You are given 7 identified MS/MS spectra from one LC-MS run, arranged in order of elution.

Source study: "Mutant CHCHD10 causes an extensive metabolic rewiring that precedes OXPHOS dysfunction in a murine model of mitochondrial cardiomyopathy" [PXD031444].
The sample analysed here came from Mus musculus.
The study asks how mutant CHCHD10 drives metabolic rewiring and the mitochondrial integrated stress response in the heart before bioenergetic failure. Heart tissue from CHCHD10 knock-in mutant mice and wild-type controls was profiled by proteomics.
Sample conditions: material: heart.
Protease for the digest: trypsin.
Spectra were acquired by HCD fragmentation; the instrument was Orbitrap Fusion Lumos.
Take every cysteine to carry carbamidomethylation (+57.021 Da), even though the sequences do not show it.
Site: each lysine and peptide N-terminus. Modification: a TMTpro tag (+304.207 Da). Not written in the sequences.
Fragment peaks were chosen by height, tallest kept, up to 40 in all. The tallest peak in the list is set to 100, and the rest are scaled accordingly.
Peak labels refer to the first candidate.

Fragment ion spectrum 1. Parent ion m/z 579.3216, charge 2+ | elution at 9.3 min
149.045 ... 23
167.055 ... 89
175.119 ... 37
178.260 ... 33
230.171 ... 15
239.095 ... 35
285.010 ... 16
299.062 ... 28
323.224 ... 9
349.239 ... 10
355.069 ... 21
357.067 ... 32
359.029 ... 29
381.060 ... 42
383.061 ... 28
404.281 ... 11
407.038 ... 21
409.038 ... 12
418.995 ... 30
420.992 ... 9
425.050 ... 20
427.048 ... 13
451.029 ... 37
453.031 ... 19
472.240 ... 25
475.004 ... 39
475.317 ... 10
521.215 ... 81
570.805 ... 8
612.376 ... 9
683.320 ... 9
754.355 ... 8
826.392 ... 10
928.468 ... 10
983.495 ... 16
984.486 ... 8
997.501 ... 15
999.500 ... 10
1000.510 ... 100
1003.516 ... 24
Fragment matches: {"y1": 175.119, "b1": 404.281, "b2": 475.317, "b3": 612.376, "y6": 683.320, "y7": 754.355, "parent-17^2": 570.805}
Leading candidate: VAHQAGDR (90%)
Molecular formula: C42[13C]7H81N15[15N]2O15

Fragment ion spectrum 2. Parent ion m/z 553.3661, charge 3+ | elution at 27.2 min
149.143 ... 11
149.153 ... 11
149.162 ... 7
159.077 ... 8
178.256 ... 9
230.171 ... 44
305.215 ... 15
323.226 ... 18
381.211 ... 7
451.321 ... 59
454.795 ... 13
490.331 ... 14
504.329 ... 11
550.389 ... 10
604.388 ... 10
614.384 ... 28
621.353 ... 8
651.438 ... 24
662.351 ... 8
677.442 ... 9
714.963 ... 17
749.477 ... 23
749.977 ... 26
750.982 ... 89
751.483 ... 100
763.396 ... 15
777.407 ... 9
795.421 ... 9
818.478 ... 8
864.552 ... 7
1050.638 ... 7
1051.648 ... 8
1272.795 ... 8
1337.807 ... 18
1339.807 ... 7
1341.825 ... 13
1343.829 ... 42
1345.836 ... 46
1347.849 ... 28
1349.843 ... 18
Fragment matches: {"y1": 451.321, "y3": 651.438, "intact tag": 305.215, "b3^2": 454.795, "b4^2": 504.329, "b6^2": 604.388, "y2": 550.389, "y5": 864.552}
Leading candidate: GKNVTVK (99%)
Molecular formula: C56[13C]21H135N13[15N]6O19

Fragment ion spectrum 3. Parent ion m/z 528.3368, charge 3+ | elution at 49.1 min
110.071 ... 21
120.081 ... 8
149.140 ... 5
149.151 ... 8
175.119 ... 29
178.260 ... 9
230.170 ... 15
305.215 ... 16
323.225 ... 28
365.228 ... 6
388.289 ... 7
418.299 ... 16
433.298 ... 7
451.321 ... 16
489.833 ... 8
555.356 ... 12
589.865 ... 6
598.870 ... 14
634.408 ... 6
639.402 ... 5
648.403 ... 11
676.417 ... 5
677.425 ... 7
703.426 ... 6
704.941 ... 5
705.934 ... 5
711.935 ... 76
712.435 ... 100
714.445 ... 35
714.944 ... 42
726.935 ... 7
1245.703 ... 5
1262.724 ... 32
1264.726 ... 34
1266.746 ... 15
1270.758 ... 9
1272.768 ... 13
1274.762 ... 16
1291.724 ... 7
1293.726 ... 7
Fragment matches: {"y1": 175.119, "intact tag": 305.215, "b5^2": 598.870, "b4^2": 555.356, "b6^2": 648.403, "b3^2": 489.833, "b5-18^2": 589.865, "b6-18^2": 639.402, "b7^2": 704.941}
Leading candidate: QKIMSVIR (90%)
Molecular formula: C58[13C]14H129N15[15N]4O17S

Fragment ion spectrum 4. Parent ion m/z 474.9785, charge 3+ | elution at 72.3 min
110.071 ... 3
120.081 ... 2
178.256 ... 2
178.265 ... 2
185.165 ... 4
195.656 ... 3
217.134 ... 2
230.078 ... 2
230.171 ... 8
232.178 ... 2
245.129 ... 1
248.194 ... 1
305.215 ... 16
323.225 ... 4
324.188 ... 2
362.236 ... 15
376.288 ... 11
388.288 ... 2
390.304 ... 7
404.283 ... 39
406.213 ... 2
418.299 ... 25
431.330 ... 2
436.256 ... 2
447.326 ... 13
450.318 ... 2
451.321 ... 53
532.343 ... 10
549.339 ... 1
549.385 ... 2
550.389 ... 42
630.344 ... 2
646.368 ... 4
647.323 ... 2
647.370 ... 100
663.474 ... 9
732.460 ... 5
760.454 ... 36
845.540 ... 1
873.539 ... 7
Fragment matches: {"b3": 647.370, "y1": 451.321, "y2": 550.389, "b4": 760.454, "b1": 418.299, "intact tag": 305.215, "b2": 532.343, "y3": 663.474, "a1": 390.304, "b5": 873.539, "a4": 732.460, "internal ND": 230.078, "b3-17": 630.344, "a5": 845.540}
Leading candidate: LNDLLVK (98%)
Molecular formula: C53[13C]14H117N11[15N]4O17

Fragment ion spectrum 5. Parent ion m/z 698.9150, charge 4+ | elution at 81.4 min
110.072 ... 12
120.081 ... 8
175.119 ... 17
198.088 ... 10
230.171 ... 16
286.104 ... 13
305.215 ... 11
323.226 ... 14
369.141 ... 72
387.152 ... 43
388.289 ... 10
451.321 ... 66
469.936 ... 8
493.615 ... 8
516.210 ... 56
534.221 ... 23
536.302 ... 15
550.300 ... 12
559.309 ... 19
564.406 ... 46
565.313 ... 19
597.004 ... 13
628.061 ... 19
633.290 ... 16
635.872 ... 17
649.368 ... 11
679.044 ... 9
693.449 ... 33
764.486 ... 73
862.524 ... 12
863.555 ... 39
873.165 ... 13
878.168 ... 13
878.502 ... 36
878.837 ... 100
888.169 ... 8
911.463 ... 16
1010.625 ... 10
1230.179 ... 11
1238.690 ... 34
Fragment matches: {"y11^3": 628.061, "y1": 175.119, "b5": 911.463, "b2": 550.300, "b3": 649.368, "intact tag": 305.215, "imm(F)": 120.081}
Leading candidate: MNVFDTELKGLSKIER (90%)
Molecular formula: C106[13C]21H213N25[15N]6O35S

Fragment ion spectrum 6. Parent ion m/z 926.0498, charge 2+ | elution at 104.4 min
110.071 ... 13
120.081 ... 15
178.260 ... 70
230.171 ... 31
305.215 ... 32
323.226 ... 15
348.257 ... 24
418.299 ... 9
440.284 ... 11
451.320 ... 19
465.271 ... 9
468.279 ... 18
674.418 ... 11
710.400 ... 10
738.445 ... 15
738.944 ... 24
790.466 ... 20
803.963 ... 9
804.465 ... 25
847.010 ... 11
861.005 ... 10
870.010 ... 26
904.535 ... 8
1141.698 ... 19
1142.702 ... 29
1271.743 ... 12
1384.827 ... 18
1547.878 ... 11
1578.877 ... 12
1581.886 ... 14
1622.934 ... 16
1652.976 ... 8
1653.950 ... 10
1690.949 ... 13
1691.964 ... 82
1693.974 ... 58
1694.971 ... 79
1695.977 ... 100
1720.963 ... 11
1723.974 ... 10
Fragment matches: {"intact tag": 305.215, "b4": 1142.702, "y4": 1141.698, "y1": 451.320, "b1": 468.279, "b5": 1271.743, "a1": 440.284, "b3": 710.400}
Leading candidate: YLEKEEK (90%)
Molecular formula: C66[13C]21H142N12[15N]6O24

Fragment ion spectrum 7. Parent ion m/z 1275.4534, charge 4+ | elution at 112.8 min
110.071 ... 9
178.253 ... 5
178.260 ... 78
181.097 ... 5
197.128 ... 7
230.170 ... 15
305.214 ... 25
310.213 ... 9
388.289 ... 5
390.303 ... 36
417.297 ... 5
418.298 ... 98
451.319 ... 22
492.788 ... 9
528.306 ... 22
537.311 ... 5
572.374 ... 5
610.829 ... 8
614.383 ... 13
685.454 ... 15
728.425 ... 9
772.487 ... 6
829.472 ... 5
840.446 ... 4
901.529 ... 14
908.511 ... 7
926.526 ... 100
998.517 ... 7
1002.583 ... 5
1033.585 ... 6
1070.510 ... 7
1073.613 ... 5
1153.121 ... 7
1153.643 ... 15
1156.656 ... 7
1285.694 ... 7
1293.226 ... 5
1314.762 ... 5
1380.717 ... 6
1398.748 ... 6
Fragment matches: {"y5": 926.526, "b1": 418.298, "a1": 390.303, "intact tag": 305.214, "y1": 451.319, "b4": 685.454, "y8": 1153.643, "b6": 901.529, "y2": 614.383, "internal IPV": 310.213, "imm(H)": 110.071, "y3": 728.425, "y15^2": 998.517, "y18^2": 1153.121, "b9-64": 1156.656, "internal PV": 197.128, "y5-18": 908.511, "b5": 772.487, "y10": 1398.748, "y10-18": 1380.717, "b8": 1073.613, "b3": 572.374, "b7": 1002.583, "y4": 829.472}
Leading candidate: LPGISETAM[Oxidation]IFAGVDVTKEPIPVLPTVHYNMGGIPTNYK (90%)
Molecular formula: C215[13C]21H376N48[15N]6O65S2